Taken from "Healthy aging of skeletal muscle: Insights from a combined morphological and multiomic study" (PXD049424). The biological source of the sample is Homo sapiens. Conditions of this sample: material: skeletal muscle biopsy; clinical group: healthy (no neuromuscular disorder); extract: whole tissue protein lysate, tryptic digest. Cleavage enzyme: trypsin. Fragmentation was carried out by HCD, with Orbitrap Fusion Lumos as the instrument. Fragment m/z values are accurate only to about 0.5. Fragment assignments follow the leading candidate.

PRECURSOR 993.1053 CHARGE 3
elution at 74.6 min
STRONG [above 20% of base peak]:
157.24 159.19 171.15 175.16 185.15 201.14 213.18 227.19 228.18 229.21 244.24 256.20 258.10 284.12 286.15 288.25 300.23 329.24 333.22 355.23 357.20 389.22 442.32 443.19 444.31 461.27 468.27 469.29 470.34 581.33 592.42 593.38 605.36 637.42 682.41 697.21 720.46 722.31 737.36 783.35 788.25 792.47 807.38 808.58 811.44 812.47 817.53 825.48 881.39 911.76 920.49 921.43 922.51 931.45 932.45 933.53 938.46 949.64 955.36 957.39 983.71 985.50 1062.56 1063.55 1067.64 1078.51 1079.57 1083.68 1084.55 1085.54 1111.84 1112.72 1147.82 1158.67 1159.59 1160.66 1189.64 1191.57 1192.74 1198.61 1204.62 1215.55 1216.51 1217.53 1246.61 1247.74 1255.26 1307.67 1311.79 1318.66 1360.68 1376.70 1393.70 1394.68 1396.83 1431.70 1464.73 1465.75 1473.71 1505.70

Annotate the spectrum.
immonium W	159.19
b2	256.20
y2	333.22
y3	461.27
b4	468.27
b5	581.33
y4	592.42
b6	682.41
y6	792.47
b7	811.44
b7 13C	812.47
y7	921.43
y8	1084.55
y8 13C	1085.54
y9	1215.55
y10	1318.66

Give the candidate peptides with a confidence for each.
RVPDITECKEEDIMCMYEAEMQWK, confident, 99%

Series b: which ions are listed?
b2, b4, b5, b6 and b7.